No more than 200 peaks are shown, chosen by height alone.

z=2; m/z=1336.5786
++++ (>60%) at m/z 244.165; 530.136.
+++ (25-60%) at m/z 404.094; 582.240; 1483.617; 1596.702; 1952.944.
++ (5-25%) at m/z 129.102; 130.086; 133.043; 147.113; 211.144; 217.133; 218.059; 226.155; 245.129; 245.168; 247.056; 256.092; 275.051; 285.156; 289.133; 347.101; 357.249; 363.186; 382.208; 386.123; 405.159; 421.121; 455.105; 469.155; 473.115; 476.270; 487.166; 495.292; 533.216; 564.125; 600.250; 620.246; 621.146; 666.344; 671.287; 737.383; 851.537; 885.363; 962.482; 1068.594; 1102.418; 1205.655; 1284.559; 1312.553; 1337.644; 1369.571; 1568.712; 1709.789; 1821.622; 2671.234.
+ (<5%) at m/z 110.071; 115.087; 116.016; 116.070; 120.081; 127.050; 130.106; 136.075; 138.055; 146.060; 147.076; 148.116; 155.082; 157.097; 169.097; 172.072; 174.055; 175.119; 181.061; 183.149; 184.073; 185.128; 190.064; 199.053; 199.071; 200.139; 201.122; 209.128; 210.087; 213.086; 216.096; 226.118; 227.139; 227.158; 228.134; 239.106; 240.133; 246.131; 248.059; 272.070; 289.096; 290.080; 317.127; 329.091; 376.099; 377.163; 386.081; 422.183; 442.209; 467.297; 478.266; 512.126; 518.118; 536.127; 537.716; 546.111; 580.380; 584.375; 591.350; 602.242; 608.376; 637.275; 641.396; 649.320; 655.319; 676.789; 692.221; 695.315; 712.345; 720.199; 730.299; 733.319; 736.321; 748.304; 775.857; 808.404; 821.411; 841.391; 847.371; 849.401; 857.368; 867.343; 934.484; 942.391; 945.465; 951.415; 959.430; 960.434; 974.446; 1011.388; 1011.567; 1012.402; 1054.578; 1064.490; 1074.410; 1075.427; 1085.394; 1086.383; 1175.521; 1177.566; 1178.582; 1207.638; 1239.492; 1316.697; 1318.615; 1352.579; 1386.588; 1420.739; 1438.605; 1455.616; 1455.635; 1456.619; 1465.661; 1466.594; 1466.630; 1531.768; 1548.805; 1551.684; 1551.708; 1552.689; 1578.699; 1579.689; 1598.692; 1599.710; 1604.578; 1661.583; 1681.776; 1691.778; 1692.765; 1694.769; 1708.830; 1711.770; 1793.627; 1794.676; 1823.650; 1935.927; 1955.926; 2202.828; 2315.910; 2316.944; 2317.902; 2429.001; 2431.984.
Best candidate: C[Pyro-carbamidomethyl]MEC[Carbamidomethyl]GVPFC[Carbamidomethyl]QSQHGC[Carbamidomethyl]PLGNIIPK 75% or anything else 25%
Precursor neutral mass: 2671.143 Da
Peak annotations: 110.071: imm H, 116.016: a1, 120.081: imm F, 129.102: y1-H2O, 130.086: y1-NH3, 130.106: y1-H2O M+1, 133.043: imm C(cam), 147.113: y1, 148.116: y1 M+1, 226.155: y2-H2O, 227.139: y2-NH3, 227.158: y2-H2O M+1, 244.165: y2, 245.168: y2 M+1, 247.056: a2, 248.059: a2 M+1, 275.051: b2, 285.156: int LGN, 317.127: int C[Carbamidomethyl]GV, 329.091: int EC[Carbamidomethyl]G-H2O, 347.101: int EC[Carbamidomethyl]G, 357.249: y3, 376.099: a3, 382.208: int PLGN, 386.081: b3-H2O, 404.094: b3, 405.159: int PFC[Carbamidomethyl], 421.121: int MEC[Carbamidomethyl], 495.292: int PLGNI, 533.216: int PFC[Carbamidomethyl]Q, 536.127: a4, 546.111: b4-H2O, 564.125: b4, 584.375: y5, 608.376: int PLGNII, 620.246: int PFC[Carbamidomethyl]QS, 621.146: b5, 641.396: y6, 748.304: int PFC[Carbamidomethyl]QSQ, 851.537: y8, 1011.567: y9, 1068.594: y10, 1205.655: y11, 1420.739: y13, 1531.768: y14-NH3, 1548.805: y14, 1604.578: b13, 1661.583: b14, 1708.830: y15, 1793.627: a15, 1821.622: b15, 1935.927: y17-NH3, 1952.944: y17, 2202.828: b19, 2315.910: b20, 2429.001: b21

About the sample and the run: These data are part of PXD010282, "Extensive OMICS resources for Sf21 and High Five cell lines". Organisms in this study: Spodoptera frugiperda and Trichoplusia ni. Experimental condition: strain: Sf21; material: cells; extract: tryptic peptides, high pH reversed-phase prefractionated; method: MaxQuant Andromeda peak list, HCD FTMS. Peptides were produced with trypsin as the protease. Fragment m/z values are singly charged equivalents where a charge could be assigned, and as recorded otherwise.